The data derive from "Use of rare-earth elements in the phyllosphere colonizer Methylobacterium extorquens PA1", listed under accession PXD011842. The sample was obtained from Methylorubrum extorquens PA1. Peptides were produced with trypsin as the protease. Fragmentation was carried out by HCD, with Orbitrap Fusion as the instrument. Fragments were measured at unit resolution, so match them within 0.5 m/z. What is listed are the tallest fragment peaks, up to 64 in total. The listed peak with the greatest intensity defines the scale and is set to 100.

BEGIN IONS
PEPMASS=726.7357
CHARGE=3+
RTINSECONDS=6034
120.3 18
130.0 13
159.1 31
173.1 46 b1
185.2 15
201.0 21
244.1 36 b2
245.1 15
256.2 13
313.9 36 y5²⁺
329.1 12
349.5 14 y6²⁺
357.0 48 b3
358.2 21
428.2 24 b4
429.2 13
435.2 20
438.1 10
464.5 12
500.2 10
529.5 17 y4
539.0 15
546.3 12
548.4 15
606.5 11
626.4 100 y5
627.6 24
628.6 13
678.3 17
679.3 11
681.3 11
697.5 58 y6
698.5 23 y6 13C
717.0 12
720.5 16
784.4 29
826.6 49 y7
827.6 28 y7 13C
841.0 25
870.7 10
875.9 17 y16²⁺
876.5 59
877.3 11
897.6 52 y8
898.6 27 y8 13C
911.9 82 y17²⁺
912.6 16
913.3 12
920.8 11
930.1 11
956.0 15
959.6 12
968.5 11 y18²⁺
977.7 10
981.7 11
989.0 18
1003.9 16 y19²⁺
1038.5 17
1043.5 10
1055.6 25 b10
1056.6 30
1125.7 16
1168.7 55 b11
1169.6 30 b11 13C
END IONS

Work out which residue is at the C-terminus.
R (arginine).

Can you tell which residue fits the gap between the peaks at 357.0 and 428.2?
The spacing comes out at 71.2. That corresponds to alanine (A), residue mass 71.0.

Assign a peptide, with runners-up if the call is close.
(+43.01)-EALAAIDRDGLLAEAPQLIR
Posterior probability: 0.90

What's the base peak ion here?
The identity of the m/z 626.4 peak is y5: the last 5 residues (PQLIR), charge 1+.

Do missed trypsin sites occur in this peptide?
The enzyme failed to cut after R8, giving a count of 1.

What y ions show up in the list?
y4, y5, y6, y7, y8, y16, y17, y18 and y19.